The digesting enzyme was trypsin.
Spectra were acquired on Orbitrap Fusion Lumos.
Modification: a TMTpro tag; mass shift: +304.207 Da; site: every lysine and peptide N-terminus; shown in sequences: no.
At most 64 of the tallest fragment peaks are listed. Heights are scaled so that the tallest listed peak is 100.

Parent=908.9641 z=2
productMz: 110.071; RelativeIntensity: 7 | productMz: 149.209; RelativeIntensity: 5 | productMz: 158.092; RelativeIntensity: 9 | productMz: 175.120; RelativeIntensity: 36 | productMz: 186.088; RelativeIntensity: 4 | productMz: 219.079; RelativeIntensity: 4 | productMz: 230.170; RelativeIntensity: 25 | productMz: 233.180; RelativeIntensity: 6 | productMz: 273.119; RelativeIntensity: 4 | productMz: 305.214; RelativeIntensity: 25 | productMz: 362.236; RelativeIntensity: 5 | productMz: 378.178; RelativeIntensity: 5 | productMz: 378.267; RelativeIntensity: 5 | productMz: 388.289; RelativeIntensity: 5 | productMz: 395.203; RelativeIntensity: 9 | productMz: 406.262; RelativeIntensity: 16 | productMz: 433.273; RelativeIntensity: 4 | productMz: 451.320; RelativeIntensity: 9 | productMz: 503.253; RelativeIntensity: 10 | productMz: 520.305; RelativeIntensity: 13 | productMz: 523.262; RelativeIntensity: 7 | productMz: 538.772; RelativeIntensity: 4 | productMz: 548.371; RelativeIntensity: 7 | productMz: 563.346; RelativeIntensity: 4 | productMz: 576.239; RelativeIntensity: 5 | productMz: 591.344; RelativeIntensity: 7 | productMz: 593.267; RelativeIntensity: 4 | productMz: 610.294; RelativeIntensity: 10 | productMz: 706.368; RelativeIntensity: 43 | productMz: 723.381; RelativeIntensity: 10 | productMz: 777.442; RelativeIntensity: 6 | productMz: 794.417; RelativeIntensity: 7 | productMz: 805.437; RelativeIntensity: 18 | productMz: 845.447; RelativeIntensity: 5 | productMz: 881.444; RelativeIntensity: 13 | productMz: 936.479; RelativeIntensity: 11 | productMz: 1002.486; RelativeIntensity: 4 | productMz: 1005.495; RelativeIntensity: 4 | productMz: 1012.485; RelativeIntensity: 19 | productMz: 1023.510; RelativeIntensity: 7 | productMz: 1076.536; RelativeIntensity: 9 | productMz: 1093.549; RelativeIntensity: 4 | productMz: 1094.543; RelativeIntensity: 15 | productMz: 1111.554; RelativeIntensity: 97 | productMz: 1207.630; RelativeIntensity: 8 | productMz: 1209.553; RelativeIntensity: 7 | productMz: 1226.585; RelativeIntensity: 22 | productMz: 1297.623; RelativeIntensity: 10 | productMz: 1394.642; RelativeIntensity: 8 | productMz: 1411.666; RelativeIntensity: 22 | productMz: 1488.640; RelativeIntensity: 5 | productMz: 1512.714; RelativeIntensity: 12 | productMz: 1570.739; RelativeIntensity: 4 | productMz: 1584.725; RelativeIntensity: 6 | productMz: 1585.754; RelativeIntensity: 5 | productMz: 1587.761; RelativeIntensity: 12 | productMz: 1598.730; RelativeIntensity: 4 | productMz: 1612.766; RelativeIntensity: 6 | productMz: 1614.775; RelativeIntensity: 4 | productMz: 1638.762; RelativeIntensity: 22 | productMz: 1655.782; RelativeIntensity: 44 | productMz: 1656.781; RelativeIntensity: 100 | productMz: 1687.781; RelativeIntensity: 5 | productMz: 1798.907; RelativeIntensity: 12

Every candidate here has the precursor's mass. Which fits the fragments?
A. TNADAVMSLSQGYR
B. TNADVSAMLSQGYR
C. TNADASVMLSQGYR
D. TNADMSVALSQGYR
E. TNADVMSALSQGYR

Option: E; peptide: TNADVMSALSQGYR. Matched fragment ions of the b and y series: 15 for A, 17 for B, 15 for C, 17 for D and 21 for E.

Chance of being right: 0.99
Ions assigned: 175.120 [y1], 395.203 [y3], 523.262 [y4], 610.294 [y5], 723.381 [y6], 794.417 [y7], 881.444 [y8], 1012.485 [y9], 1111.554 [y10], 1226.585 [y11], 1297.623 [y12], 1411.666 [y13], 406.262 [b1], 520.305 [b2], 591.344 [b3], 706.368 [b4], 805.437 [b5], 936.479 [b6], 1023.510 [b7], 1094.543 [b8], 1207.630 [b9], 158.092 [y1-NH3], 378.178 [y3-NH3], 593.267 [y5-NH3], 1093.549 [y10-H2O], 1209.553 [y11-NH3], 1394.642 [y13-NH3], 1005.495 [b7-H2O], 1076.536 [b8-H2O], 378.267 [a1], 563.346 [a3], 777.442 [a5], 186.088 [internal-NA], 219.079 [internal-MS], 273.119 [internal-SQG], 305.214 [tag ion]